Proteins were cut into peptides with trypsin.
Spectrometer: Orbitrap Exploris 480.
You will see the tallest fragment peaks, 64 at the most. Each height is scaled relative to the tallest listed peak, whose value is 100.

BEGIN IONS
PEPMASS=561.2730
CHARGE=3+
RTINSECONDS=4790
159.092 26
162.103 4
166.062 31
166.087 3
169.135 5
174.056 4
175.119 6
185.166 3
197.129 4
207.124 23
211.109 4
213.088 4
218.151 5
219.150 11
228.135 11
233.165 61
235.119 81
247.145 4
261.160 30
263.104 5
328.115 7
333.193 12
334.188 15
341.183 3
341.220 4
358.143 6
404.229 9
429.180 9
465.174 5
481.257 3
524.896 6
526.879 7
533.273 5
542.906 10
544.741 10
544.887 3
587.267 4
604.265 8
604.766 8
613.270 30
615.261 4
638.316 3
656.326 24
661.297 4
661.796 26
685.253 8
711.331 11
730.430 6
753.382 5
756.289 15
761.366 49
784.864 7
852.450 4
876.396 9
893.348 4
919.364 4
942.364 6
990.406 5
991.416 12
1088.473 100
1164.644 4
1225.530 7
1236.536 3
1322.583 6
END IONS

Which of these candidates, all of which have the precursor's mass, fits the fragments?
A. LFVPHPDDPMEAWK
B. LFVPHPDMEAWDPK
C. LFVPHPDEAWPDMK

A = LFVPHPDDPMEAWK.

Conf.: confident
Interpreted peaks: {"333.193": "y2", "404.229": "y3", "533.273": "y4", "761.366": "y6", "876.396": "y7", "991.416": "y8", "1088.473": "y9", "544.741": "y9^2", "1225.530": "y10", "613.270": "y10^2", "1322.583": "y11", "661.796": "y11^2", "711.331": "y12^2", "784.864": "y13^2", "261.160": "b2", "604.265": "y10-H2O^2", "233.165": "a2", "169.135": "int VP-CO", "197.129": "int VP", "207.124": "int PH-CO", "213.088": "int PD", "219.150": "int FV-CO", "235.119": "int PH", "247.145": "int FV", "328.115": "int PDD", "334.188": "int VPH", "358.143": "int PME", "429.180": "int PMEA", "465.174": "int HPDD", "481.257": "int FVPH", "615.261": "int PMEAW", "685.253": "int PDDPME", "159.092": "immonium W", "604.766": "y10-H2O^2+i"}